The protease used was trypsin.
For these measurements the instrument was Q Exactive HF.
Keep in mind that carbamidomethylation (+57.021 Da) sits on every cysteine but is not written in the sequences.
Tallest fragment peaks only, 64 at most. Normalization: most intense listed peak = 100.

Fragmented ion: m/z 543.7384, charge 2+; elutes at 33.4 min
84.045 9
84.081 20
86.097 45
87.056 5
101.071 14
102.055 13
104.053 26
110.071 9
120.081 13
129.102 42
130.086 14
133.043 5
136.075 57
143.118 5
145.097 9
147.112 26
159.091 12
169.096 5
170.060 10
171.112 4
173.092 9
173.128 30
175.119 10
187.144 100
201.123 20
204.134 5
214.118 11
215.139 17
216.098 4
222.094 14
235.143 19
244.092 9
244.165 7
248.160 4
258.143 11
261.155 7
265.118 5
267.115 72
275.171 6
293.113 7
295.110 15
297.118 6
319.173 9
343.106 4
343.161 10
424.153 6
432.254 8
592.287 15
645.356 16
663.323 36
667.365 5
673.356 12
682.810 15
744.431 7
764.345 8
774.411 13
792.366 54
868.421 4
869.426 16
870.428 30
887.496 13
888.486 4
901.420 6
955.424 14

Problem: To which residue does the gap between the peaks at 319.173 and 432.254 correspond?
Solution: Here the gap is 113.081, a match for leucine or isoleucine (L/I) with its residue mass of 113.084.

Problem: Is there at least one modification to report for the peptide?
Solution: No, nothing to report.

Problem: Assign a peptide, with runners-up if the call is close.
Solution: MYEACLSGR (99%)

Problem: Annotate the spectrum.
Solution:
84.05,immonium E-18
86.10,immonium L/I
102.06,immonium E
104.05,immonium M
133.04,immonium C(cam)
136.08,immonium Y
175.12,y1
258.14,int. LSG
267.12,a2
295.11,b2
319.17,y3
424.15,b3
432.25,y4
592.29,y5
663.32,y6
792.37,y7
955.42,y8

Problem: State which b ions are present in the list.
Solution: b2 and b3.

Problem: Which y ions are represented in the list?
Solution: y1, y3, y4, y5, y6, y7 and y8.

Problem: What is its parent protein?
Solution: Glycogen [starch] synthase (A0A7M7R231), residues 415 to 423; number of other genes with the same peptide: 2.